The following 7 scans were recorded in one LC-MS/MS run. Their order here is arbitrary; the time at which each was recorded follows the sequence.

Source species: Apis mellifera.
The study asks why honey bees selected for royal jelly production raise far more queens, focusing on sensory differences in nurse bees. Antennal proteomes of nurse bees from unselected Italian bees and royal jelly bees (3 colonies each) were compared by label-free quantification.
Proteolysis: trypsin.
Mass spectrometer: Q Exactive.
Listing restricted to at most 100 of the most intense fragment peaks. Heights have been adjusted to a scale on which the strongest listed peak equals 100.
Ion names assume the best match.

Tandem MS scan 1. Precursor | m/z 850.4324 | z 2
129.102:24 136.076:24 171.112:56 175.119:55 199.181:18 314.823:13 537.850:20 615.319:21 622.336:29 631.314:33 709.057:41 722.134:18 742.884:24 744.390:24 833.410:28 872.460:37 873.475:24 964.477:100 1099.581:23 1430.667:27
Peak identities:
171.11 b2
175.12 y1
631.31 y5
744.39 y6
872.46 y7
1099.58 y9
1430.67 y12
Peptide matches: {"VAVDSENLQLQQAER": "confident, 99%"}
Eluted at 27.4 min

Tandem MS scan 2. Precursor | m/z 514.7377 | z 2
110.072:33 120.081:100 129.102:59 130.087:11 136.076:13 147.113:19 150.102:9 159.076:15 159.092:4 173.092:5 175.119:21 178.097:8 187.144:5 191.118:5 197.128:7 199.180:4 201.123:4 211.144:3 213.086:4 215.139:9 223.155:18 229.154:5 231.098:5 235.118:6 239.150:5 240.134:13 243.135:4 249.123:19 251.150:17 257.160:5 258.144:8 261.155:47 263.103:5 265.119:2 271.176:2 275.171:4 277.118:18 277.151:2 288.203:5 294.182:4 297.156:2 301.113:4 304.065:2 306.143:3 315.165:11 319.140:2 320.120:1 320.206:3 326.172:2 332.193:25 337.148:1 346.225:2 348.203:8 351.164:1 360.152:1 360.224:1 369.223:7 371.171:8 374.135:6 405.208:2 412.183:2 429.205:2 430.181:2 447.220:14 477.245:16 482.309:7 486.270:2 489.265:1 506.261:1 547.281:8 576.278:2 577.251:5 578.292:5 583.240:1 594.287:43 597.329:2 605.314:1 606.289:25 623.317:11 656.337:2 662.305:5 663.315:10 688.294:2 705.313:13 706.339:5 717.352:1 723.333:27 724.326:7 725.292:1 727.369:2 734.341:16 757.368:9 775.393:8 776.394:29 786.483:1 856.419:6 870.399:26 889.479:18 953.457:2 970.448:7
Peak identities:
120.08 Imm-F
129.10 y1-H2O
130.09 y1-NH3
147.11 y1
159.08 b2
257.16 y2-H2O
258.14 y2-NH3
275.17 y2
301.11 int N(deam)GQ
306.14 b3
315.17 y3-NH3
332.19 y3
447.22 y4
594.29 y5
705.31 y6-H2O
723.33 y6
870.40 y7
Peptide matches: {"SAFEFN(deam)GQK": "confident, 99%"}
Eluted at 22.1 min

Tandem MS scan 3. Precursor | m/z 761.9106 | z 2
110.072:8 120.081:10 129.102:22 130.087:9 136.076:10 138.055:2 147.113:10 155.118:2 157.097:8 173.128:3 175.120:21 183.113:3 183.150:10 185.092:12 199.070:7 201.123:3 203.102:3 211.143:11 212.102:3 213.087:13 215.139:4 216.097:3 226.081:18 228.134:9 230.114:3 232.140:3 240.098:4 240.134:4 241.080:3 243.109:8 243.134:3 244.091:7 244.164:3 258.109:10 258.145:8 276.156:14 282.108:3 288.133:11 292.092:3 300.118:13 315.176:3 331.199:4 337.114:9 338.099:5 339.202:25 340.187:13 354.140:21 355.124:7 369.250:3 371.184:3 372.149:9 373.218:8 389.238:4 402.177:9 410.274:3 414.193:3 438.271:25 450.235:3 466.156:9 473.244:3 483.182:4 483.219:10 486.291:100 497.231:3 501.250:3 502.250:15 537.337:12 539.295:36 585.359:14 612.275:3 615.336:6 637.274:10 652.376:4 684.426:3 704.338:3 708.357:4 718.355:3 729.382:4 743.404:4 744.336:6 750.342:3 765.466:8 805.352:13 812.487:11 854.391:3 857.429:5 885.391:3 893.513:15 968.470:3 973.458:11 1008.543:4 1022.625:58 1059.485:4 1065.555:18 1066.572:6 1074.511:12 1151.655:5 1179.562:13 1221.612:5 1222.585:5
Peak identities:
129.10 y1-H2O
130.09 y1-NH3
147.11 y1
216.10 a2
226.08 b2-H2O
244.09 b2
258.15 y2-H2O
276.16 y2
339.20 int PLQ
340.19 int EPL
354.14 b3-H2O
355.12 b3-NH3
372.15 b3
389.24 y3
438.27 int PLQV
483.18 b4-H2O
486.29 y4
537.34 int PLQVV
585.36 y5
684.43 y6
812.49 y7
1022.63 y9
1151.66 y10
Peptide matches: {"ENQEPLQVVPLEK": "confident, 99%"}
Eluted at 37.5 min

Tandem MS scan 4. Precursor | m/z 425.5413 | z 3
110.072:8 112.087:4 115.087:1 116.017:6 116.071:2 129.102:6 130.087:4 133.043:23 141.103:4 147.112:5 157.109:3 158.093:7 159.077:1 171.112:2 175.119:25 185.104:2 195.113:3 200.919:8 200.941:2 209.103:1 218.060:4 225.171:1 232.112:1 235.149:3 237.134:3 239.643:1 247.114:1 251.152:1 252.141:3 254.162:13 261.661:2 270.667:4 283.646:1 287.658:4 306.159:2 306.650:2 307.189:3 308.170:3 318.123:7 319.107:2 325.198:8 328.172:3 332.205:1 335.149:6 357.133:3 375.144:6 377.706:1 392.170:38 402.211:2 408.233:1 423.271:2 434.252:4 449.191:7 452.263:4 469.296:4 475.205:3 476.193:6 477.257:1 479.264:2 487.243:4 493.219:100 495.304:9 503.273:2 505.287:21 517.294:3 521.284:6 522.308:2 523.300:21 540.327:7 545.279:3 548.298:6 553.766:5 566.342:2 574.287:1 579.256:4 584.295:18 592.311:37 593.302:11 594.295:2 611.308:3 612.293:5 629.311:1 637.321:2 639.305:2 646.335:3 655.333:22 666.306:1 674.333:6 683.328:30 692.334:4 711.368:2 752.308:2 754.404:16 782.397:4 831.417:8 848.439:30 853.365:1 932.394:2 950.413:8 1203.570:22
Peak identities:
112.09 Imm-R-NH3
133.04 Imm-C(cam)
141.10 a2
157.11 y1-H2O
158.09 y1-NH3
159.08 int TG
175.12 y1
218.06 int GC(cam)
247.11 y4++
254.16 int PR
307.19 b3-H2O
308.17 b3-NH3
318.12 y2-NH3
319.11 int TGC(cam)
325.20 b3
335.15 y2
375.14 y3-NH3
392.17 y3
452.26 int PRPT
475.21 y4-H2O
476.19 y4-NH3
493.22 y4
495.30 a5
505.29 b5-H2O
523.30 b5
553.77 y9++
612.29 int PRPTC(cam)
655.33 a6
666.31 b6-NH3
683.33 b6
754.40 a7
782.40 b7
853.37 y7
950.41 y8
1203.57 y10
Peptide matches: {"APRPTC(cam)VTGC(cam)R": "confident, 99%"}
Eluted at 9.1 min

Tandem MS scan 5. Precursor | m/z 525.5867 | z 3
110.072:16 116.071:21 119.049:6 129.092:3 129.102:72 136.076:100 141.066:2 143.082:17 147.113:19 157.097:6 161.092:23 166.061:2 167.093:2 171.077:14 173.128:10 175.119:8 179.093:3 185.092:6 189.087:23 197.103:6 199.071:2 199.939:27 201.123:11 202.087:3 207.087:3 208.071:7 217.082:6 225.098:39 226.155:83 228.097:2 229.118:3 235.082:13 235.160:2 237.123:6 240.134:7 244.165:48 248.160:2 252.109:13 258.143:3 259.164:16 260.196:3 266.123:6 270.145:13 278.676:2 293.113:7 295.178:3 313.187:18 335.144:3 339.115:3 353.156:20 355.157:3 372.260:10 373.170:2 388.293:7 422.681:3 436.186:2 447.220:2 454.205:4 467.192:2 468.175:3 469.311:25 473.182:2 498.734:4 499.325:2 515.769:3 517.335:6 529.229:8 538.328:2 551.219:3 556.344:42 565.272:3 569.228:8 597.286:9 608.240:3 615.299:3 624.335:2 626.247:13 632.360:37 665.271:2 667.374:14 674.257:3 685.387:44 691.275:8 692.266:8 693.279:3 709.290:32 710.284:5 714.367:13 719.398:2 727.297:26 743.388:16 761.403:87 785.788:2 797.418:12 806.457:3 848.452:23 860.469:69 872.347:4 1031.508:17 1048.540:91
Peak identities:
110.07 Imm-H
129.10 y1-H2O
136.08 Imm-Y
147.11 y1
197.10 a2
207.09 b2-H2O
225.10 b2
226.16 y2-H2O
235.16 y4++
244.17 y2
278.68 y5++
295.18 int SPK-H2O
313.19 int SPK
335.14 b3-H2O
353.16 b3
372.26 y3
454.21 b4
469.31 y4
538.33 y5-H2O
551.22 b5-H2O
556.34 y5
569.23 b5
608.24 b6-H2O
626.25 b6
667.37 y6-H2O
685.39 y6
709.29 b7-H2O
727.30 b7
848.45 y7
872.35 b8-H2O
Peptide matches: {"SHQTN(deam)GTYESPKPK": "confident, 99%"}
Eluted at 9.0 min

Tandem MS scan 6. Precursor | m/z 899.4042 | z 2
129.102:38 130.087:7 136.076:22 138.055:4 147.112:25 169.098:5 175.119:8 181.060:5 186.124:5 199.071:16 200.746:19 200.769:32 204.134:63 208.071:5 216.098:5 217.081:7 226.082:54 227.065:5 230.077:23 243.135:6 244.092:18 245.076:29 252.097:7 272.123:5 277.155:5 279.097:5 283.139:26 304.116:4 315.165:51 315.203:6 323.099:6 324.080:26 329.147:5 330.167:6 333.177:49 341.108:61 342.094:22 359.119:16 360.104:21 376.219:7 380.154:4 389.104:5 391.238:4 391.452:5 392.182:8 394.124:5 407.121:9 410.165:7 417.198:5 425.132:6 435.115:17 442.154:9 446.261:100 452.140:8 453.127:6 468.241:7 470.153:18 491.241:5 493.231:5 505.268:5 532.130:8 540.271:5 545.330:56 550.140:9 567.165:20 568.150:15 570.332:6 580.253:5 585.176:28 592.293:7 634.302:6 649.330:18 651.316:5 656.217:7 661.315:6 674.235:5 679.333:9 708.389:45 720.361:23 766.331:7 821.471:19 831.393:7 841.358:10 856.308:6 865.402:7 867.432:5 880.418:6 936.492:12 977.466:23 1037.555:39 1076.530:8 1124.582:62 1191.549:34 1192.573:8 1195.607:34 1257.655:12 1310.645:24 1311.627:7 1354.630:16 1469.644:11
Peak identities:
129.10 y1-H2O
130.09 y1-NH3
136.08 Imm-Y
147.11 y1
186.12 y2-H2O
199.07 int TD-H2O
204.13 y2
216.10 a2
217.08 int TD
226.08 b2-H2O
227.07 b2-NH3
230.08 int ND
243.14 int IE
244.09 b2
245.08 int DE
277.16 int LY
304.12 int STD
315.17 y3-H2O
330.17 int TDL
333.18 y3
341.11 b3-H2O
342.09 b3-NH3
359.12 b3
360.10 int DED
392.18 int DLY
417.20 int STDL
446.26 y4
470.15 b4-H2O
493.23 int TDLY
505.27 int YVIE
545.33 y5
585.18 b5-H2O
656.22 b6-H2O
708.39 y6
821.47 y7
1037.56 y9
1124.58 y10
1195.61 y11
1310.65 y12
Peptide matches: {"ENDEDASTDLYVIEGK": "confident, 99%"}
Eluted at 47.2 min

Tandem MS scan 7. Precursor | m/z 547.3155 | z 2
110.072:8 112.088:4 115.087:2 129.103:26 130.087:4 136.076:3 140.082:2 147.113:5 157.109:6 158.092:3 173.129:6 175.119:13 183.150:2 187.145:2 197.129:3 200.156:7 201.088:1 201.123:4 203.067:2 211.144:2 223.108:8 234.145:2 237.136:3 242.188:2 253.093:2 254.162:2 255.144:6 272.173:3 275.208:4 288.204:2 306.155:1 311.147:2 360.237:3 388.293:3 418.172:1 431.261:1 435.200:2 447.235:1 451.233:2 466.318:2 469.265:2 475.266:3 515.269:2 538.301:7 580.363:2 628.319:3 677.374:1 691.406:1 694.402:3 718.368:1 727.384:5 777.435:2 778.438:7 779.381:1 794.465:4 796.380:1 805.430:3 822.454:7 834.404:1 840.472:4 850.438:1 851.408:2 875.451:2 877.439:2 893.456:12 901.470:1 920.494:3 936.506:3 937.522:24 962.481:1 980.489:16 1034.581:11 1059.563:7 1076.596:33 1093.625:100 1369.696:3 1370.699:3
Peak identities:
112.09 Imm-R-NH3
157.11 y1-H2O
158.09 y1-NH3
175.12 y1
237.14 b2-NH3
254.16 b2
255.14 y2-NH3
272.17 y2
466.32 b4
469.27 y8++
538.30 int PLVNN
580.36 b5
628.32 y5
677.37 b6-NH3
694.40 b6
727.38 y6
794.47 a7
805.43 b7-NH3
822.45 b7
840.47 y7
920.49 y8-NH3
937.52 y8
1093.63 precursor
Peptide matches: {"RPLVNNQPR": "confident, 99%"}
Eluted at 8.9 min